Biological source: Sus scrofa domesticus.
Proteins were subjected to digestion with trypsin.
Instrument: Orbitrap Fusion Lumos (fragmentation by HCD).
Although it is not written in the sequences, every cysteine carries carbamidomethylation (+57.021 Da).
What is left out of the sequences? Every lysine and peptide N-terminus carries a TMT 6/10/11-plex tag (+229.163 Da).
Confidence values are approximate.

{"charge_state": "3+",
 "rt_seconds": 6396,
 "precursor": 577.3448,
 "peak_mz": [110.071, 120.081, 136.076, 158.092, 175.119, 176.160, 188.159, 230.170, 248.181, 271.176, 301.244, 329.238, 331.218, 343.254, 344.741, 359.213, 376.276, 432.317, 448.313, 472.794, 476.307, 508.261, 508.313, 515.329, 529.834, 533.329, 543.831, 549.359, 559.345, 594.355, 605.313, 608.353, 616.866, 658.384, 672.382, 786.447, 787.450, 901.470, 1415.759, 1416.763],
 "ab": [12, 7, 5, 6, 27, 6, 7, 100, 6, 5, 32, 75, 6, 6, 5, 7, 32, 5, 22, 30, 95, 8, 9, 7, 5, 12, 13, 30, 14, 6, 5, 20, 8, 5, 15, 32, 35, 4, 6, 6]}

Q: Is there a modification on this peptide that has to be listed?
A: None to report.

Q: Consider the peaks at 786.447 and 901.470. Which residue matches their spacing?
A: A gap of 115.023 fits aspartate (D), residue mass 115.027.

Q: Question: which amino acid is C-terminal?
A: R, that is, arginine.

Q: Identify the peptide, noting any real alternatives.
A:
1. EKLDAAEQVLR, probability 0.99

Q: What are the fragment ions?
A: y1-NH3+ 158.092; y1+ 175.119; whole tag 230.170; y2-NH3+ 271.176; a1+ 331.218; b1+ 359.213; b4++ 472.794; b5++ 508.313; y4+ 515.329; b6++ 543.831; b7++ 608.353; b8++ 672.382; y7+ 786.447; y8+ 901.470

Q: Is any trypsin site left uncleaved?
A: 1 skipped, after K2.

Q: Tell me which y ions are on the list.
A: y1, y4, y7 and y8.

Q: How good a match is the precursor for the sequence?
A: From the calculated m/z, 577.3453, an error of -0.8 ppm follows.